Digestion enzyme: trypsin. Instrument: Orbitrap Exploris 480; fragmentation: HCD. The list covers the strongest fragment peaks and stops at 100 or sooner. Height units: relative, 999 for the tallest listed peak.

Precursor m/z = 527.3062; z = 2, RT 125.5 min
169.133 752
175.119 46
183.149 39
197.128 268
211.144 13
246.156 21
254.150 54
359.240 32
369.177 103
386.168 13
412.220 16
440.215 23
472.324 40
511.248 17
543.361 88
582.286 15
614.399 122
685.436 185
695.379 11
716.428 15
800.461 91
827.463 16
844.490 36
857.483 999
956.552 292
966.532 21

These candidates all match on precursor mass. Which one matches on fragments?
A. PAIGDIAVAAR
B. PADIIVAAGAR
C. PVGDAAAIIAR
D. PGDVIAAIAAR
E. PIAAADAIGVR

C, PVGDAAAIIAR.

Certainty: 99%
Peak identities:
  169.133 a2
  175.119 y1
  197.128 b2
  246.156 y2
  254.150 b3
  359.240 y3
  369.177 b4
  412.220 a5
  440.215 b5
  472.324 y4
  511.248 b6
  543.361 y5
  582.286 b7
  614.399 y6
  685.436 y7
  800.461 y8
  857.483 y9
  956.552 y10